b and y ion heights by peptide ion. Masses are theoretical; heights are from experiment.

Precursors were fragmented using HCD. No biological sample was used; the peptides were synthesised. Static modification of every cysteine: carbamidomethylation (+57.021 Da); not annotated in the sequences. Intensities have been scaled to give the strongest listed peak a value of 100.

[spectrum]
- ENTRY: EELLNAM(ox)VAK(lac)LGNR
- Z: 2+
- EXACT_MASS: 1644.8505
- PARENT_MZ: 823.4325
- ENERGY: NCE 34
175.119	60 <y1>
259.092	100 <b2>
346.183	48 <y3>
372.177	39 <b3>
459.267	29 <y4>
659.383	31 <y5>
730.421	72 <y6>
829.489	50 <y7>
976.524	31 <y8>
1047.562	20 <y9>
1161.604	92 <y10>
1274.688	24 <y11>

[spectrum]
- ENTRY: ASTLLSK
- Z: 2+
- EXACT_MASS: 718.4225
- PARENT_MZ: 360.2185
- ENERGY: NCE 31
147.113	41 <y1>
159.076	47 <b2>
230.660	8 <y4^2+>
234.145	70 <y2>
260.124	3 <b3>
281.184	4 <y5^2+>
324.700	3 <y6^2+>
347.229	67 <y3>
460.313	71 <y4>
486.292	4 <b5>
561.361	100 <y5>
573.324	1 <b6>
648.393	67 <y6>

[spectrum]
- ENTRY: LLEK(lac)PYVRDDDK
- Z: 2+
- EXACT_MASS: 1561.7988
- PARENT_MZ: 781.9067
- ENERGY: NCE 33
147.113	10 <y1>
227.175	21 <b2>
262.140	12 <y2>
356.218	5 <b3>
377.167	2 <y3>
504.243	7 <y8^2+>
556.334	7 <b4>
604.301	13 <y9^2+>
648.295	5 <y5>
668.823	5 <y10^2+>
725.365	7 <y11^2+>
747.363	4 <y6>
910.427	7 <y7>
1007.479	100 <y8>
1207.595	19 <y9>
1301.674	8 <b10>
1336.638	20 <y10>
1416.701	3 <b11>
1449.722	2 <y11>

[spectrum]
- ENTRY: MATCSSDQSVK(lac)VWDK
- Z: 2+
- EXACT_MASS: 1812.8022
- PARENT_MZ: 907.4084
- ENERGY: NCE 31
147.113	25 <y1>
203.085	53 <b2>
262.140	48 <y2>
304.133	13 <b3>
448.219	100 <y3>
464.163	2 <b4>
547.287	32 <y4>
747.404	44 <y5>
776.842	9 <b13^2+>
846.472	14 <y6>
933.504	43 <y7>
1176.589	7 <y9>
1263.622	15 <y10>
1350.654	53 <y11>

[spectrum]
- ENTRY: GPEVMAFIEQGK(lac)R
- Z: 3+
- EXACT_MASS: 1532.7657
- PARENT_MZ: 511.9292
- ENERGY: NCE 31
155.081	19 <b2>
175.119	49 <y1>
188.121	3 <y2^2+>
216.632	4 <y3^2+>
280.661	4 <y4^2+>
284.124	20 <b3>
345.182	3 <y5^2+>
375.235	13 <y2>
383.193	14 <b4>
401.725	8 <y6^2+>
432.257	90 <y3>
475.259	7 <y7^2+>
510.777	1 <y8^2+>
514.233	7 <b5>
560.315	100 <y4>
585.270	22 <b6>
689.358	100 <y5>
690.353	34 <y11^2+>
732.339	36 <b7>
802.442	21 <y6>
845.423	8 <b8>
949.510	3 <y7>
974.465	2 <b9>
1020.547	1 <y8>
1159.545	1 <b11>
1476.752	1 <y12>

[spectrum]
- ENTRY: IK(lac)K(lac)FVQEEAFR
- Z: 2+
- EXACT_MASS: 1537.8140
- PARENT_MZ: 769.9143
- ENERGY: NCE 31
175.119	27 <y1>
314.207	76 <b2>
322.187	11 <y2>
393.224	14 <y3>
509.284	1 <b7^2+>
513.256	2 <y8^2+>
514.324	52 <b3>
522.267	12 <y4>
609.324	1 <b9^2+>
613.314	7 <y9^2+>
651.310	16 <y5>
661.392	5 <b4>
713.372	18 <y10^2+>
760.460	1 <b5>
779.368	52 <y6>
878.437	42 <y7>
1017.562	1 <b7>
1025.505	98 <y8>
1225.621	100 <y9>
1364.710	1 <b10>
1425.737	5 <y10>

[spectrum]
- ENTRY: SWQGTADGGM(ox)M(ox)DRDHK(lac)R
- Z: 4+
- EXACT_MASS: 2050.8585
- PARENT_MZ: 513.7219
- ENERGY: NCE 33
175.119	57 <y1>
256.651	12 <y3^2+>
274.119	82 <b2>
300.155	11 <y6^3+>
375.235	10 <y2>
392.215	30 <y5^2+>
417.185	9 <y9^3+>
449.728	18 <y6^2+>
498.214	15 <y12^3+>
512.294	50 <y3>
523.246	15 <y7^2+>
560.246	29 <b5>
596.763	13 <y8^2+>
625.274	10 <y9^2+>
653.785	88 <y10^2+>
711.298	100 <y11^2+>
746.817	44 <y12^2+>
825.852	11 <y14^2+>
898.449	18 <y6>

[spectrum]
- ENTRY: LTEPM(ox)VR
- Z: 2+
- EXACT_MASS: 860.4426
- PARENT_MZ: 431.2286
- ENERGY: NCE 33
175.119	58 <y1>
215.139	38 <b2>
259.641	19 <y4^2+>
274.187	21 <y2>
421.223	6 <y3>
518.276	100 <y4>
647.318	42 <y5>
748.366	48 <y6>

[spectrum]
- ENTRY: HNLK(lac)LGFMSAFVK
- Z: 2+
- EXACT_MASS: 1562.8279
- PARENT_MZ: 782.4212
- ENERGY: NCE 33
147.113	48 <y1>
246.181	33 <y2>
252.109	100 <b2>
365.193	23 <b3>
368.211	5 <b6^2+>
393.250	28 <y3>
441.745	14 <b7^2+>
464.287	13 <y4>
507.265	10 <b8^2+>
550.781	18 <b9^2+>
551.319	14 <y5>
565.309	43 <b4>
586.300	6 <b10^2+>
678.393	31 <b5>
682.359	14 <y6>
735.415	27 <b6>
882.483	30 <b7>
886.449	46 <y8>
999.533	50 <y9>
1013.524	18 <b8>
1100.556	10 <b9>
1171.593	35 <b10>
1199.649	33 <y10>
1312.733	25 <y11>
1318.661	30 <b11>
1417.730	12 <b12>
1426.776	30 <y12>

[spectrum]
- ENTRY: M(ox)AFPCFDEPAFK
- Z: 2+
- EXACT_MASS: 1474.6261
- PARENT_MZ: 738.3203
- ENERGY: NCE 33
147.113	15 <y1>
219.080	100 <b2>
294.181	21 <y2>
365.218	5 <y3>
366.148	96 <b3>
462.271	84 <y4>
591.314	22 <y5>
706.341	14 <y6>
853.409	22 <y7>

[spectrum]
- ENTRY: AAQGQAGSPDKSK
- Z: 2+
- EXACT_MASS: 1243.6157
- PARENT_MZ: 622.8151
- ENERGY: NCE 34
143.081	15 <b2>
147.113	100 <y1>
234.145	28 <y2>
271.140	9 <b3>
328.162	18 <b4>
456.220	74 <b5>
477.267	6 <y4>
527.257	23 <b6>
671.311	5 <b8>
883.390	5 <b10>

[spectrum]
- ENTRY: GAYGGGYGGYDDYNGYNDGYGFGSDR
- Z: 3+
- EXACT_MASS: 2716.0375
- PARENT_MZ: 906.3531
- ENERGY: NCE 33
129.066	2 <b2>
175.119	51 <y1>
290.146	7 <y2>
292.129	7 <b3>
349.151	4 <b4>
377.178	8 <y3>
406.172	3 <b5>
434.199	49 <y4>
463.194	7 <b6>
581.268	20 <y5>
626.257	7 <b7>
638.289	100 <y6>
740.300	3 <b9>
801.353	27 <y7>
858.374	77 <y8>
903.363	3 <b10>
973.401	33 <y9>
1018.390	3 <b11>
1087.444	55 <y10>
1133.417	10 <b12>
1250.507	7 <y11>
1296.480	3 <b13>
1307.529	17 <y12>
1421.572	8 <y13>
1467.545	3 <b15>

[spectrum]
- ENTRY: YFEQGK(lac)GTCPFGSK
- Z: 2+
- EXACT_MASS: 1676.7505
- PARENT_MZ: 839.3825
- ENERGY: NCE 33
147.113	22 <y1>
234.145	8 <y2>
291.166	29 <y3>
311.139	51 <b2>
438.235	16 <y4>
440.182	12 <b3>
535.287	100 <y5>
853.387	19 <y8>
1110.525	23 <y10>

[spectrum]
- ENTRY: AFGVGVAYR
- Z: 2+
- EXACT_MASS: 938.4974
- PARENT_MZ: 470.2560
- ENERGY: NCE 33
175.119	22 <y1>
219.113	27 <b2>
276.134	26 <b3>
338.182	5 <y2>
375.203	1 <b4>
409.219	11 <y3>
508.288	7 <y4>
565.309	76 <y5>
664.378	15 <y6>
721.399	100 <y7>
868.468	4 <y8>